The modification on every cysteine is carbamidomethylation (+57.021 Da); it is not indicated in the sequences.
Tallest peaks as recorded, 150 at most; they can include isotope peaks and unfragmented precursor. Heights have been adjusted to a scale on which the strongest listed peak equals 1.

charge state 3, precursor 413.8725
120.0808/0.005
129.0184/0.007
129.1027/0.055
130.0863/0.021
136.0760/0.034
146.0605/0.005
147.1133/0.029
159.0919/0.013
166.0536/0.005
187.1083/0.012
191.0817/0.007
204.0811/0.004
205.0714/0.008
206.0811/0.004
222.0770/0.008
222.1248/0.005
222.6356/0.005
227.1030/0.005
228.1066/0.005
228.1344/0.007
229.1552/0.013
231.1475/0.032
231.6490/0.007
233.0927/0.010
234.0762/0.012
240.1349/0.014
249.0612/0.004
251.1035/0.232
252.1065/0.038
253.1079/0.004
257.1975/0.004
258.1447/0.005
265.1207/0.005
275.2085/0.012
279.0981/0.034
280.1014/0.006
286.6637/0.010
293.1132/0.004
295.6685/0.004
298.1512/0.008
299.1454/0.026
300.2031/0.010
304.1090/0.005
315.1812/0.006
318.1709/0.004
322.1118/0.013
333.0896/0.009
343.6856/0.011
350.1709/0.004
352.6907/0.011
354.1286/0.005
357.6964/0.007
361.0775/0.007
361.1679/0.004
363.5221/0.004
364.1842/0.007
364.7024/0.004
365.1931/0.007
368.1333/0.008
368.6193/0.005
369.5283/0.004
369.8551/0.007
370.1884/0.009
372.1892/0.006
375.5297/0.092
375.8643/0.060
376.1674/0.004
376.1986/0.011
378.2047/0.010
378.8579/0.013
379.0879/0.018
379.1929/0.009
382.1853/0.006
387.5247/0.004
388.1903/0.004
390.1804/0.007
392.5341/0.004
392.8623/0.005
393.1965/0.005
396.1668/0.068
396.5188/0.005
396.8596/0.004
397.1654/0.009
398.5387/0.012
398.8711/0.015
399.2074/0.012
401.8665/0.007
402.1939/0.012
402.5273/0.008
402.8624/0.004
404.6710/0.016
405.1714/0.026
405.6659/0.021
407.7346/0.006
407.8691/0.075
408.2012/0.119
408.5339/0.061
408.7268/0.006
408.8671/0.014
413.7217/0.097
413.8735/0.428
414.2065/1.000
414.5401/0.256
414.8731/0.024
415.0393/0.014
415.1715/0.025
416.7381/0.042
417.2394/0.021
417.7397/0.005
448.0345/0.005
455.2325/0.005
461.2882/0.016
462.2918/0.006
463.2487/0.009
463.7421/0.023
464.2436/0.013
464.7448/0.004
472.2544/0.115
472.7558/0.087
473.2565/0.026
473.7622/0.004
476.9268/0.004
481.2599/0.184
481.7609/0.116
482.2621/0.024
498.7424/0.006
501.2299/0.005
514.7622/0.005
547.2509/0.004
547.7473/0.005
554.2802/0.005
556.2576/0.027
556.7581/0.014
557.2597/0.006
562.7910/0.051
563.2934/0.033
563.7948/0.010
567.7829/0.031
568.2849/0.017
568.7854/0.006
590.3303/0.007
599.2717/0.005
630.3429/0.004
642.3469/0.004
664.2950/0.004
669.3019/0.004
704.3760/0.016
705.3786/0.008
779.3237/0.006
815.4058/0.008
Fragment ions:
129.1027 y1-H2O
130.0863 y1-NH3
136.0760 Imm-Y
147.1133 y1
159.0919 Imm-W
222.6356 y3-NH3 2+
231.1475 y3 2+
231.6490 y3 2+ isotope
240.1349 internal EK-H2O
251.1035 a2
252.1065 a2 isotope
253.1079 a2 2nd isotope
257.1975 y2-H2O
258.1447 internal EK
265.1207 internal YE-CO
275.2085 y2
279.0981 b2
280.1014 b2 isotope
286.6637 y4-H2O 2+
293.1132 internal YE
295.6685 y4 2+
315.1812 internal WK
343.6856 y5-H2O 2+
352.6907 y5 2+
372.1892 internal EKN
375.5297 y8 3+
375.8643 y8 3+ isotope
376.1986 y8 3+ 2nd isotope
407.7346 y6-H2O 2+
407.8691 p-H2O 3+
408.2012 p-NH3 3+
408.5339 p-NH3 3+ isotope
408.8671 p-NH3 3+ 2nd isotope
413.8735 p 3+
416.7381 y6 2+
417.2394 y6 2+ isotope
417.7397 y6 2+ 2nd isotope
461.2882 y3
462.2918 y3 isotope
472.2544 y7-H2O 2+
472.7558 y7-H2O 2+ isotope
473.2565 y7-H2O 2+ 2nd isotope
473.7622 y7-H2O 2+ 3rd isotope
481.2599 y7 2+
481.7609 y7 2+ isotope
482.2621 y7 2+ 2nd isotope
501.2299 internal EKNE
547.2509 b8 2+
547.7473 b8 2+ isotope
554.2802 y8-NH3 2+
562.7910 y8 2+
563.2934 y8 2+ isotope
563.7948 y8 2+ 2nd isotope
590.3303 y4
704.3760 y5
705.3786 y5 isotope
779.3237 b6
Peptide matches:
  DYEKNEWKK (confidence 99%)
Formula: C56H82N14O18
Calculated mass: 1238.5932 Da
Mass error: +2.0 ppm
Protein: Cytochrome c oxidase subunit 4 isoform 1, mitochondrial (COX4I1, P13073)
Taxon: Homo sapiens

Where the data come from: Species of origin: Homo sapiens. Recorded for this sample: strain: A375; material: melanoma cells; genotype: wild type; extract: MHC class I immunopeptides (mild acid elution); method: Orbitrap Astral, data dependent acquisition. Which protease was used? None; the peptides were measured undigested. Fragmentation mode: HCD.